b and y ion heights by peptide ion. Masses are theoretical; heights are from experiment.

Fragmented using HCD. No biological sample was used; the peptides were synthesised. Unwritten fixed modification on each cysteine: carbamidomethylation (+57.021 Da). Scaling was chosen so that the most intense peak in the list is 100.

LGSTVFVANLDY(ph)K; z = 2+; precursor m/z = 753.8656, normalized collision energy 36
147.113, 17% (y1+); 171.113, 31% (b2+); 258.145, 13% (b3+); 359.193, 7% (b4+); 390.142, 100% (y2+); 458.261, 3% (b5+)
505.169, 69% (y3+); 618.253, 45% (y4+); 732.296, 43% (y5+); 803.333, 90% (y6+); 902.402, 50% (y7+); 1049.470, 84% (y8+)
1148.539, 20% (y9+); 1393.640, 2% (y12+)

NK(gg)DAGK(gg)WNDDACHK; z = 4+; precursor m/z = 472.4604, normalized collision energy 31
142.589, 25% (y2++); 147.113, 35% (y1+); 179.098, 13% (b2++); 258.123, 45% (y4++); 284.172, 30% (y2+); 315.637, 29% (y5++)
357.188, 31% (b2+); 373.150, 19% (y6++); 429.856, 16% (y9+++); 430.172, 43% (y7++); 444.202, 62% (y3+); 448.863, 13% (y10+++)
458.201, 25% (b10+++); 472.215, 30% (b3+); 472.542, 12% (y11+++); 510.885, 11% (y12+++); 515.240, 48% (y4+); 523.211, 100% (y8++)
543.252, 26% (b4+); 591.597, 26% (y13+++); 630.266, 66% (y5+); 644.280, 43% (y9++); 672.791, 70% (y10++); 708.310, 30% (y11++)
745.293, 60% (y6+); 765.823, 36% (y12++); 859.336, 55% (y7+); 1045.416, 55% (y8+)

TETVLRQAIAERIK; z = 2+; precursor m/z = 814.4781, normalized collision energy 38
147.113, 29% (y1+); 231.098, 100% (b2+); 260.197, 21% (y2+); 332.145, 71% (b3+); 416.298, 57% (y3+); 431.214, 21% (b4+)
599.375, 14% (y10++); 616.378, 29% (y5+); 684.883, 86% (b12++); 699.433, 71% (y12++); 729.462, 21% (y6+); 800.499, 50% (y7+)
899.495, 29% (b8+); 928.557, 57% (y8+); 1012.579, 21% (b9+); 1083.616, 21% (b10+); 1212.658, 36% (b11+)

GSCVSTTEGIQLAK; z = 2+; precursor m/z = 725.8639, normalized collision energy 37
145.061, 11% (b2+); 147.113, 25% (y1+); 218.150, 35% (y2+); 305.091, 70% (b3+); 331.234, 37% (y3+); 404.160, 9% (b4+)
459.293, 49% (y4+); 491.192, 4% (b5+); 572.377, 11% (y5+); 629.398, 51% (y6+); 758.441, 25% (y7+); 859.488, 33% (y8+)
960.536, 33% (y9+); 1047.568, 100% (y10+); 1146.636, 21% (y11+)

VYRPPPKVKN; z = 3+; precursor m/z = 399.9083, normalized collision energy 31
133.061, 15% (y1+); 210.124, 14% (b3++); 258.650, 19% (b4++); 261.156, 37% (y2+); 263.139, 5% (b2+); 307.176, 12% (b5++)
341.716, 4% (y6++); 355.703, 2% (b6++); 360.224, 21% (y3+); 390.242, 11% (y7++); 419.240, 49% (b3+); 419.750, 11% (b7++)
468.293, 24% (y8++); 469.285, 7% (b8++); 488.319, 15% (y4+); 516.293, 26% (b4+); 533.332, 7% (b9++); 549.825, 100% (y9++)
585.372, 33% (y5+); 613.346, 1% (b5+); 682.425, 7% (y6+); 779.477, 14% (y7+); 838.493, 27% (b7+); 937.562, 4% (b8+)

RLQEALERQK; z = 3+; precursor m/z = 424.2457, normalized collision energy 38
147.113, 6% (y1+); 199.629, 8% (b3++); 216.140, 3% (y3++); 264.150, 3% (b4++); 270.192, 54% (b2+); 275.171, 3% (y2+)
280.661, 1% (y4++); 337.203, 5% (y5++); 372.722, 2% (y6++); 398.251, 81% (b3+); 431.272, 20% (y3+); 498.783, 8% (b8++)
527.294, 100% (b4+); 560.315, 55% (y4+); 562.812, 4% (b9++); 598.331, 32% (b5+); 673.399, 37% (y5+); 711.415, 4% (b6+)
744.436, 14% (y6+); 840.457, 3% (b7+); 873.479, 4% (y7+)

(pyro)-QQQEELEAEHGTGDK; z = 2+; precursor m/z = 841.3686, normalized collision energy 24
147.113, 20% (y1+); 240.098, 26% (b2+); 319.161, 19% (y3+); 368.156, 75% (b3+); 420.209, 10% (y4+); 477.230, 56% (y5+)
497.199, 74% (b4+); 528.751, 9% (y10++); 593.273, 16% (y11++); 614.289, 63% (y6+); 626.242, 84% (b5+); 657.794, 18% (y12++)
721.823, 36% (y13++); 739.326, 40% (b6+); 743.332, 37% (y7+); 814.369, 100% (y8+); 868.368, 33% (b7+); 939.405, 12% (b8+)
943.412, 97% (y9+); 1056.496, 84% (y10+); 1185.538, 49% (y11+); 1205.507, 23% (b10+); 1314.581, 27% (y12+); 1363.576, 9% (b12+)
1535.625, 18% (b14+)

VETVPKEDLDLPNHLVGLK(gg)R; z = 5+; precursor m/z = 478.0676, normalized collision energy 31
175.119, 12% (y1+); 229.118, 63% (b2+); 330.166, 15% (b3+); 383.228, 15% (y9+++); 417.257, 14% (y2+); 468.791, 28% (y7++)
525.812, 7% (y8++); 530.341, 20% (y3+); 574.338, 100% (y9++); 587.362, 62% (y4+); 621.015, 7% (y15+++); 630.880, 36% (y10++)
653.365, 77% (y16+++); 686.431, 63% (y5+); 688.394, 24% (y11++); 744.936, 8% (y12++); 783.425, 5% (b7+); 799.515, 29% (y6+)
802.449, 12% (y13++); 866.971, 26% (y14++); 898.452, 22% (b8+); 931.018, 8% (y15++); 936.574, 10% (y7+); 1050.617, 4% (y8+)
1126.563, 4% (b10+); 1147.669, 8% (y9+)

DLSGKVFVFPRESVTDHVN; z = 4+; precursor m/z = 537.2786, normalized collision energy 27
133.061, 4% (y1+); 229.118, 13% (b2+); 232.129, 3% (y2+); 369.188, 2% (y3+); 501.267, 2% (b5+); 577.283, 24% (y10++)
585.263, 4% (y5+); 591.981, 4% (y15+++); 600.335, 3% (b6+); 610.988, 6% (y16+++); 639.999, 100% (y17+++); 650.818, 19% (y11++)
677.693, 2% (y18+++); 700.352, 11% (y12++); 731.888, 2% (b13++); 747.404, 5% (b7+); 773.886, 13% (y13++); 823.420, 8% (y14++)
846.472, 4% (b8+)

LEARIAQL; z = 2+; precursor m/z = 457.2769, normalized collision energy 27
132.102, 33% (y1+); 243.134, 77% (b2+); 260.160, 10% (y2+); 292.182, 2% (b5++); 314.171, 5% (b3+); 327.700, 10% (b6++)
331.198, 3% (y3+); 336.214, 23% (y6++); 391.730, 23% (b7++); 470.272, 13% (b4+); 583.356, 15% (b5+); 600.383, 6% (y5+)
654.393, 100% (b6+); 671.420, 97% (y6+); 782.452, 58% (b7+); 800.462, 40% (y7+)

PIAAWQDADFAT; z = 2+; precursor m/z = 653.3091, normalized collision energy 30
120.066, 51% (y1+); 191.103, 32% (y2+); 211.144, 30% (b2+); 282.181, 39% (b3+); 338.171, 3% (y3+); 353.218, 42% (b4+)
539.298, 27% (b5+); 667.356, 22% (b6+); 782.383, 22% (b7+); 853.420, 7% (b8+); 968.447, 100% (b9+); 1115.516, 9% (b10+)

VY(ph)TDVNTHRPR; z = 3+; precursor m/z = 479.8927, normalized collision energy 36
175.119, 15% (y1+); 272.172, 33% (y2+); 283.169, 6% (y4++); 333.693, 9% (y5++); 343.105, 21% (b2+); 390.715, 21% (y6++)
428.273, 6% (y3+); 440.249, 93% (y7++); 497.762, 32% (y8++); 548.286, 100% (y9++); 559.180, 4% (b4+); 565.332, 8% (y4+)
666.379, 5% (y5+); 669.801, 48% (y10++); 780.422, 4% (y6+)

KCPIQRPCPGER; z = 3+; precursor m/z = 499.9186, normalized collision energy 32
175.119, 4% (y1+); 289.133, 6% (b2+); 458.236, 1% (y4+); 500.243, 11% (y8++); 556.785, 3% (y9++); 605.311, 100% (y10++)
685.327, 30% (y11++); 715.319, 4% (y6+)

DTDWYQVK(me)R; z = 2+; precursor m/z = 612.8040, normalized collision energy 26
175.119, 12% (y1+); 217.082, 4% (b2+); 317.230, 4% (y2+); 332.109, 6% (b3+); 354.214, 1% (y5++); 416.298, 4% (y3+)
447.253, 100% (y6++); 504.767, 23% (y7++); 518.188, 4% (b4+); 544.357, 12% (y4+); 555.291, 78% (y8++); 681.251, 4% (b5+)
707.420, 20% (y5+); 893.499, 8% (y6+); 908.378, 4% (b7+); 1008.526, 11% (y7+)